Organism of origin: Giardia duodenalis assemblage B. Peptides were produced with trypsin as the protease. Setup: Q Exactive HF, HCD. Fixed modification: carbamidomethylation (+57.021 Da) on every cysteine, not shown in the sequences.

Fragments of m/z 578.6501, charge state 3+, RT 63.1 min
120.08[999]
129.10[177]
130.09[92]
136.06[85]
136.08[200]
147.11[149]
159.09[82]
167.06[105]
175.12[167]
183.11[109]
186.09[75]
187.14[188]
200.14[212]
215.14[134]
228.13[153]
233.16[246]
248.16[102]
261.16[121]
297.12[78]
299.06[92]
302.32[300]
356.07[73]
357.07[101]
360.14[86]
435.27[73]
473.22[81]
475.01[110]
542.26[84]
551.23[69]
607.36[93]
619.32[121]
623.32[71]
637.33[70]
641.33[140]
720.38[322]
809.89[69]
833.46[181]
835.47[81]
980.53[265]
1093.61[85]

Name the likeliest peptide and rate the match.
NLEGQVLFLTEELTK (confidence 99%)

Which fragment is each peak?
120.08 = Imm-F; 129.10 = y1-H2O; 130.09 = y1-NH3; 147.11 = y1; 186.09 = int GQ; 187.14 = int LT-CO; 200.14 = a2; 215.14 = int LT; 228.13 = b2; 233.16 = int LF-CO; 248.16 = y2; 261.16 = int LF; 542.26 = b5; 619.32 = y5; 623.32 = b6-H2O; 641.33 = b6; 720.38 = y6; 833.46 = y7; 980.53 = y8; 1093.61 = y9